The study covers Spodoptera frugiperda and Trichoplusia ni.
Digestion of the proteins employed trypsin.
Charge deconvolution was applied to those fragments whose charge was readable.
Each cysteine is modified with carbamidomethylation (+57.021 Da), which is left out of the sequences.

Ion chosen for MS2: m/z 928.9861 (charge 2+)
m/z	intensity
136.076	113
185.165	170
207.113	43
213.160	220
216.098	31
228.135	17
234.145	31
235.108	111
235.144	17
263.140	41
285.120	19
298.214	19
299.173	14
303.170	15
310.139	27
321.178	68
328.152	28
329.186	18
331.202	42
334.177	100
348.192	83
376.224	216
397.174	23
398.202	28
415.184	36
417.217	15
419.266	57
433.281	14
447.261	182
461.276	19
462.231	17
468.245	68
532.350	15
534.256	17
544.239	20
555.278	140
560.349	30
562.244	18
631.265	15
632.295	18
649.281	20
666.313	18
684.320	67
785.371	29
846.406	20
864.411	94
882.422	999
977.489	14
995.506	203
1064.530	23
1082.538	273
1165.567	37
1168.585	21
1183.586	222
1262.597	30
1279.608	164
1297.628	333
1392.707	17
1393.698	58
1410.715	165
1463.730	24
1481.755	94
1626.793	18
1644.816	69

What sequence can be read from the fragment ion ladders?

Converting the precursor at m/z 928.9861 (2+) to neutral mass gives 1855.958 Da.

y series, read from the C-terminus, starting from water plus a proton (19.018):
y2 234.145: +215.127 = a gap (could be K + S, in either order)
y3 321.178: +87.033 = S
y4 468.245: +147.067 = F
y5 555.278: +87.033 = S
y6 684.320: +129.042 = E
y7 785.371: +101.051 = T
y8 882.422: +97.051 = P
y9 995.506: +113.084 = L/I
y10 1082.538: +87.032 = S
y11 1183.586: +101.048 = T
y12 1297.628: +114.042 = N
y13 1410.715: +113.087 = L/I
y14 1481.755: +71.040 = A
y15 1644.816: +163.061 = Y
Subtracting the last y ion from MH+: 212.15 = a gap (could be L/I + V, in either order)

b series, N-terminal residue first, counted from a proton (1.007):
b2 213.160: +212.153 = a gap (could be L/I + V, in either order)
b3 376.224: +163.064 = Y
b4 447.261: +71.037 = A
b5 560.349: +113.088 = L/I

Partial sequence: [212.153]YALNTSLPTESFS[215.127]. L stands for leucine or isoleucine, which have the same mass.

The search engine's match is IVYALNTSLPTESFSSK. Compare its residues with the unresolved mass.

IV weighs 212.152, for the gap of 212.153.
SK weighs 215.127, for the gap of 215.127.
Total: 1855.957 Da calculated, 1855.958 Da from the precursor.

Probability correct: 99%
Explained peaks: immonium Y at 136.076, a(2) at 185.165, internal YA-CO at 207.113, b(2) at 213.160, internal NT at 216.098, internal LN at 228.135, y(2) at 234.145, internal YA at 235.108, internal VY-CO at 235.144, internal VY at 263.140, internal ALN at 299.173, y(3)-H2O at 303.170, internal PTE-H2O at 310.139, y(3) at 321.178, internal PTE at 328.152, internal VYA at 334.177, internal YAL at 348.192, b(3) at 376.224, internal PTES at 415.184, a(4) at 419.266, b(4) at 447.261, y(4) at 468.245, a(5) at 532.350, y(5) at 555.278, b(5) at 560.349, internal PTESFS at 649.281, y(6)-H2O at 666.313, y(6) at 684.320, y(7) at 785.371, y(8)-H2O at 864.411, y(8) at 882.422, y(9)-H2O at 977.489, y(9) at 995.506, y(10)-H2O at 1064.530, y(10) at 1082.538, y(11)-H2O at 1165.567, y(11) at 1183.586, y(12)-H2O at 1279.608, y(12) at 1297.628, y(13)-H2O at 1392.707, y(13)-NH3 at 1393.698, y(13) at 1410.715, y(14)-H2O at 1463.730, y(14) at 1481.755, y(15)-H2O at 1626.793, y(15) at 1644.816